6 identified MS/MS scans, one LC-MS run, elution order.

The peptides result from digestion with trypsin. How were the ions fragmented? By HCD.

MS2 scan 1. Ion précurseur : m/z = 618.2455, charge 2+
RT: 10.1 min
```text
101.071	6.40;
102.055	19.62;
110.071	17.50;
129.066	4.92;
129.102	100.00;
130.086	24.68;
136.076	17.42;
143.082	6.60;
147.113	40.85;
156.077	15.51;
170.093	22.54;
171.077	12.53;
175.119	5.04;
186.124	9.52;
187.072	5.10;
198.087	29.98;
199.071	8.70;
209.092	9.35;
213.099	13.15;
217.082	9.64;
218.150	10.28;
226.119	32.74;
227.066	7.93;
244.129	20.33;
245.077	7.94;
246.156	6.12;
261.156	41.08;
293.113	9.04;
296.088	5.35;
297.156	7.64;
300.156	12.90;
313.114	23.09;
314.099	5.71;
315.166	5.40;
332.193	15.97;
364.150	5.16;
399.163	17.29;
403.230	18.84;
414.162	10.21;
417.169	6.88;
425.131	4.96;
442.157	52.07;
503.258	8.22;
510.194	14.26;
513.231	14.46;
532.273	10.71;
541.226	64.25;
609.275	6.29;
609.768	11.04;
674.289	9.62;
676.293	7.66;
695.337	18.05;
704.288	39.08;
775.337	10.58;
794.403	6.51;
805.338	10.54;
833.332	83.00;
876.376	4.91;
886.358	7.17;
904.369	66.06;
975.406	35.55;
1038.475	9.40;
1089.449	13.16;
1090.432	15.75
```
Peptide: EDSETFQGEGH (95%)
Molecular formula: C50H70N14O23; Precursor mass error: +2.1 ppm; Bonds covered: 6 of 10; Specificity: one end was not made by the enzyme; Order taken from the database: E1-D2, S3-E4, F6-Q7, G8-E9
Labelled peaks: 101.07: Imm-Q; 102.06: a1; 110.07: Imm-H; 156.08: y1; 213.10: y2; 217.08: a2; 227.07: b2-18; 245.08: b2; 314.10: b3-18; 399.16: y4; 510.19: y5-17; 674.29: y6; 775.34: y7

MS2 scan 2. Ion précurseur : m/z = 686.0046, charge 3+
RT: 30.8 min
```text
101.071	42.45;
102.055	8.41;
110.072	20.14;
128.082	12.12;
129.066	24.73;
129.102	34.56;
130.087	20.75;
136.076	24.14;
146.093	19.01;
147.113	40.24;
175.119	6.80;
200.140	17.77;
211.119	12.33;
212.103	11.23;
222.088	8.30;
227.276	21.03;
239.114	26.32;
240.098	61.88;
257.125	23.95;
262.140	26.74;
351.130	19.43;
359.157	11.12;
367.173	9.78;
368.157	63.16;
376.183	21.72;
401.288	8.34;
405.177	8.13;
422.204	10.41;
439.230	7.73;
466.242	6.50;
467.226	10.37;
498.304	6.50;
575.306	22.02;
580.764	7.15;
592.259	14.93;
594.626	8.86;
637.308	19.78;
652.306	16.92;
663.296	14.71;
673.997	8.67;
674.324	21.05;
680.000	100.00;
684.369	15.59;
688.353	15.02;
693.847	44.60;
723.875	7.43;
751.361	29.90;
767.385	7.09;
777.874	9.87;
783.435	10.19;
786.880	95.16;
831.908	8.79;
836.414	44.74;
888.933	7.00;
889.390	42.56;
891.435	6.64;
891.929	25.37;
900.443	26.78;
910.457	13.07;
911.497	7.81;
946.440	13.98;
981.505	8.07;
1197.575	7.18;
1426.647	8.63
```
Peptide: QQQVADILRDPEASENDK (99%)
Molecular formula: C84H138N26O34; Precursor mass error: +2.5 ppm; Bonds covered: 13 of 17; Specificity: one end was not made by the enzyme; Order taken from the database: R9-D10, P11-E12, S14-E15
Labelled peaks: 101.07: a1; 102.06: Imm-E; 129.10: y1-18; 130.09: y1-17; 147.11: y1; 239.11: b2-18; 240.10: b2-17; 257.13: b2; 262.14: y2; 359.16: y3-17; 367.17: b3-18; 368.16: b3-17; 376.18: y3; 466.24: b4-18; 467.23: b4-17; 498.30: int(DILR); 575.31: b10-18(2+); 580.76: y10(2+); 592.26: y5; 637.31: y11(2+); 652.31: b6-18; 663.30: y6; 680.00: precursor-18(3+); 688.35: b12-18(2+); 693.85: y12(2+); 723.88: b13-18(2+); 751.36: y13(2+); 767.39: b14-18(2+); 777.87: y14-18(2+); 786.88: y14(2+); 831.91: b15-18(2+); 836.41: y15(2+); 888.93: b16-18(2+); 889.39: y8; 891.44: y16-18(2+); 891.93: y16-17(2+); 900.44: y16(2+); 946.44: b17-18(2+)

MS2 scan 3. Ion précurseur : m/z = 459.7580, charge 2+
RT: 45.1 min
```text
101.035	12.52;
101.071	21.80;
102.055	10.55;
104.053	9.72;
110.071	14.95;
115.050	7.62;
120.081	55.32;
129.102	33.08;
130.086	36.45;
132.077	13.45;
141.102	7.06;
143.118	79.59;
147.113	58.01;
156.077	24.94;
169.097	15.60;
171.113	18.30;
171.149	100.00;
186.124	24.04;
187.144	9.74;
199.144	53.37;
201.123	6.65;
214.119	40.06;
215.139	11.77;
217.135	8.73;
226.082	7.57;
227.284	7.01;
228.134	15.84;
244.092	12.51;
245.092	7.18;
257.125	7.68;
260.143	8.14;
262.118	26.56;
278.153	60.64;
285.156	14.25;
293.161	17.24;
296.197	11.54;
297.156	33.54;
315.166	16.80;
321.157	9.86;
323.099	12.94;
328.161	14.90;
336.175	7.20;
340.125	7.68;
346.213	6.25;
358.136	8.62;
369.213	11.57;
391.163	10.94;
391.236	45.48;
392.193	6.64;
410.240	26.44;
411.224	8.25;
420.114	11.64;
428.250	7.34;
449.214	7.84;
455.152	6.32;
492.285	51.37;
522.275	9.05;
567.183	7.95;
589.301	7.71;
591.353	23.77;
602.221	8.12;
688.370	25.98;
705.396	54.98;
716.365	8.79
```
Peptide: (carb)-GLNVTIMK (85%) or something else (15%)
Molecular formula: C39H71N11O12S; Precursor mass error: +1.1 ppm; Bonds covered: 7 of 7; Order taken from the database: none
Labelled peaks: 101.04: b1; 104.05: Imm-M; 129.10: y1-18; 130.09: y1-17; 147.11: y1; 186.12: a2; 214.12: b2; 260.14: y2-18; 278.15: y2; 297.16: int(NVT-18); 315.17: int(NVT); 328.16: b3; 391.24: y3; 428.25: int(LNVT); 492.29: y4; 591.35: y5; 688.37: y6-17; 705.40: y6

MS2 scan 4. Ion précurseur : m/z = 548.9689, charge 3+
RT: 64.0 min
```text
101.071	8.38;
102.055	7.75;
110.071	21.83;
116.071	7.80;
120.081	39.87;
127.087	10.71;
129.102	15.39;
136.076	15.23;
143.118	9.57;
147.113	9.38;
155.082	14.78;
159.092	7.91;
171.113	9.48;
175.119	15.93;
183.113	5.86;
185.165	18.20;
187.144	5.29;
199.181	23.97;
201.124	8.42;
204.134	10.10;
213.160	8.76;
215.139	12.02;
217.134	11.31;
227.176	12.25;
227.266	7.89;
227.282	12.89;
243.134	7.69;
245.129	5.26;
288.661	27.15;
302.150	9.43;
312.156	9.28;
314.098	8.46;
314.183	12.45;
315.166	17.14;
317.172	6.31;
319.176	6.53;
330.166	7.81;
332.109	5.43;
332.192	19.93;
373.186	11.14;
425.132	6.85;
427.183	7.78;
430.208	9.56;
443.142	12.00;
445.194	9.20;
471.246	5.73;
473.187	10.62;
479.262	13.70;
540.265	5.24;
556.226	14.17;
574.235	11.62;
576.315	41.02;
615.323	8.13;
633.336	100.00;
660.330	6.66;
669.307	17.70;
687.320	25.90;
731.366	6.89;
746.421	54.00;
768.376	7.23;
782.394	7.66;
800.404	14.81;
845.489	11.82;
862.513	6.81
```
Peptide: LLEDDTLVLGPFQGK (99%)
Molecular formula: C75H121N17O24; Precursor mass error: +4.8 ppm; Bonds covered: 11 of 14; Specificity: one end was not made by the enzyme; Order taken from the database: E3-D4, D5-T6
Labelled peaks: 101.07: Imm-Q; 102.06: Imm-E; 120.08: Imm-F; 127.09: int(GP-28); 129.10: y1-18; 143.12: int(LG-28); 147.11: y1; 155.08: int(GP); 171.11: int(LG); 185.17: int(LV-28); 187.14: int(TL-28); 199.18: a2; 204.13: y2; 213.16: int(LV); 215.14: int(TL); 217.13: int(PF-28); 227.18: b2; 243.13: int(LE); 245.13: int(PF); 288.66: y5(2+); 302.15: int(GPF); 312.16: int(DTL-18); 314.10: int(DDT-18); 314.18: y3-18; 315.17: y3-17; 317.17: y6(2+); 330.17: int(DTL); 332.11: int(DDT); 332.19: y3; 373.19: int(PFQ); 430.21: int(GPFQ); 445.19: int(DDTL); 471.25: b4; 473.19: int(LEDD); 479.26: y4; 576.32: y5; 633.34: y6; 669.31: b6-18; 687.32: b6; 746.42: y7; 782.39: b7-18; 800.40: b7; 845.49: y8

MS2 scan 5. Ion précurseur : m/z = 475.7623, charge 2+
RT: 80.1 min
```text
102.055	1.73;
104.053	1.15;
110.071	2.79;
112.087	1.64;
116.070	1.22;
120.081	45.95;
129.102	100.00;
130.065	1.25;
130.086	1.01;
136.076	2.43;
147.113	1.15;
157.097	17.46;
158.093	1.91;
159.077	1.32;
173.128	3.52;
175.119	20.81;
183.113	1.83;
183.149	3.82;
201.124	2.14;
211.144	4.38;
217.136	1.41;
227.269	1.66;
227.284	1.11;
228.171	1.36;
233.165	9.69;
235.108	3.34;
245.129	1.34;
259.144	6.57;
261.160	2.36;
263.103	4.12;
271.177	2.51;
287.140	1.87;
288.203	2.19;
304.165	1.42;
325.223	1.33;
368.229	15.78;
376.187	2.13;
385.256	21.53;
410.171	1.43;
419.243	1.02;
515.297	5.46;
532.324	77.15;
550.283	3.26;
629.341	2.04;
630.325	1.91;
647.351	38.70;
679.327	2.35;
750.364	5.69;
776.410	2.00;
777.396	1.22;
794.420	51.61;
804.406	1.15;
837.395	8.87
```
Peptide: (carb)-IFDFPLR (85%) or something else (15%)
Molecular formula: C46H67N11O11; Precursor mass error: +8.3 ppm; Bonds covered: 6 of 6; Order taken from the database: none
Labelled peaks: 112.09: Imm-R-17; 120.08: Imm-F; 129.10: a1; 157.10: b1; 158.09: y1-17; 175.12: y1; 183.15: int(PL-28); 211.14: int(PL); 235.11: int(FD-28); 245.13: int(FP); 263.10: int(FD); 271.18: y2-17; 288.20: y2; 304.17: b2; 368.23: y3-17; 385.26: y3; 410.17: int(FDF); 515.30: y4-17; 532.32: y4; 629.34: y5-18; 630.33: y5-17; 647.35: y5; 777.40: y6-17; 794.42: y6

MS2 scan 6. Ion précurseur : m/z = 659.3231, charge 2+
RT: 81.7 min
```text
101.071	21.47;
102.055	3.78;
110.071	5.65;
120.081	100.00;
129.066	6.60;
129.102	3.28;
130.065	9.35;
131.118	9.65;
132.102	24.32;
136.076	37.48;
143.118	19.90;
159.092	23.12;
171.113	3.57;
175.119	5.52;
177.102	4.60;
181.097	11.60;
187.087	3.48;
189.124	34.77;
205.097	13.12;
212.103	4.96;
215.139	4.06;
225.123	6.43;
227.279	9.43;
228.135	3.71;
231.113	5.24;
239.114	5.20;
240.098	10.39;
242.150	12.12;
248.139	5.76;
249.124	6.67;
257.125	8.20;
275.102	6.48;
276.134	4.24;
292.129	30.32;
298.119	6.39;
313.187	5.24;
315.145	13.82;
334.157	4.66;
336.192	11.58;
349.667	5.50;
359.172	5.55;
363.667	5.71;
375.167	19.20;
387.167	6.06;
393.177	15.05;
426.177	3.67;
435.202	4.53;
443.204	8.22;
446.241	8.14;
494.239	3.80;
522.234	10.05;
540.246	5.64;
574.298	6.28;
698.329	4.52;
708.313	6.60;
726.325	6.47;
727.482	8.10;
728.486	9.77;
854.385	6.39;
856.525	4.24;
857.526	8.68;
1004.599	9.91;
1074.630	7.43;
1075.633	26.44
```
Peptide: YQTFWQQFGL (90%)
Molecular formula: C65H84N14O16; Precursor mass error: +9.6 ppm; Bonds covered: 8 of 9; Specificity: one end was not made by the enzyme; Order taken from the database: Y1-Q2
Labelled peaks: 101.07: Imm-Q; 120.08: Imm-F; 132.10: y1; 136.08: Imm-Y; 159.09: Imm-W; 171.11: y2-18; 177.10: int(FG-28); 189.12: y2; 205.10: int(FG); 231.11: int(TF-18); 248.14: int(QF-28); 249.12: int(TF); 257.13: int(QQ); 275.10: b2-17; 276.13: int(QF); 292.13: b2; 315.15: int(WQ); 334.16: int(FW); 336.19: y3; 375.17: b3-18; 393.18: b3; 435.20: int(TFW); 443.20: int(WQQ); 446.24: y4-18; 522.23: b4-18; 540.25: b4; 698.33: a5; 708.31: b5-18; 726.33: b5; 854.39: b6